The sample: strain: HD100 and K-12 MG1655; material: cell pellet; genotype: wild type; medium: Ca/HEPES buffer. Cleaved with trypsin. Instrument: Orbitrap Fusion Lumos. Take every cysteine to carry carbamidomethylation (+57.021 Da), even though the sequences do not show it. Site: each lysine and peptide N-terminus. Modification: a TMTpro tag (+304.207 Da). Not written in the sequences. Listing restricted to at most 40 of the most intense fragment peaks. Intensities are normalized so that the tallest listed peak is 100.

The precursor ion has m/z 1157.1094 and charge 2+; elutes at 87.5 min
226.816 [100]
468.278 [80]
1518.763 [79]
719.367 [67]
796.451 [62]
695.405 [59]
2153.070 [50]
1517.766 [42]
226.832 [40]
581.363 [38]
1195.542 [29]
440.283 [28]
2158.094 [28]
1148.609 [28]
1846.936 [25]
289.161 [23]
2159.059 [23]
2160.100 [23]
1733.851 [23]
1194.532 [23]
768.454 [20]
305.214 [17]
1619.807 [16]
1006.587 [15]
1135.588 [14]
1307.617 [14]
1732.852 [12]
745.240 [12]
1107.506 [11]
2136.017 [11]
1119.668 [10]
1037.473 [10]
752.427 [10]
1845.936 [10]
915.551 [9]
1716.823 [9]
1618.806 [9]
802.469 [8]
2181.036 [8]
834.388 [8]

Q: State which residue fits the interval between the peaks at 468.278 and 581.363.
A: Taking the difference yields 113.085, in agreement with leucine or isoleucine (L/I), residue mass 113.084.

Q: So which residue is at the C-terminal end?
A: Arginine, i.e. R.

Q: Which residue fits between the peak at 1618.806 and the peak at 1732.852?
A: Subtraction gives 114.046, which matches the residue mass of asparagine (N) (114.043).

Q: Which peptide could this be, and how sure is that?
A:
1. YLNTPIISAAMDTVTENR, probability 0.99

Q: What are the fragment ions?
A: y2 = 289.161, y6 = 719.367, y7 = 834.388, y10 = 1107.506, y11 = 1194.532, y12 = 1307.617, y14 = 1517.766, y15 = 1618.806, y16 = 1732.852, y17 = 1845.936, b1 = 468.278, b2 = 581.363, b3 = 695.405, b4 = 796.451, b6 = 1006.587, b7 = 1119.668, a1 = 440.283, a4 = 768.454, whole tag = 305.214, y11 isotope = 1195.542, y15 isotope = 1619.807, y16 isotope = 1733.851

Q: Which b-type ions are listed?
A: b1, b2, b3, b4, b6 and b7.

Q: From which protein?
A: Inosine-5'-monophosphate dehydrogenase (guaB, Q6MLD1), residues 39 to 56.

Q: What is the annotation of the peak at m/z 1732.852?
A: m/z 1732.852 = y16; the last 16 residues (NTPIISAAMDTVTENR), charge 1+.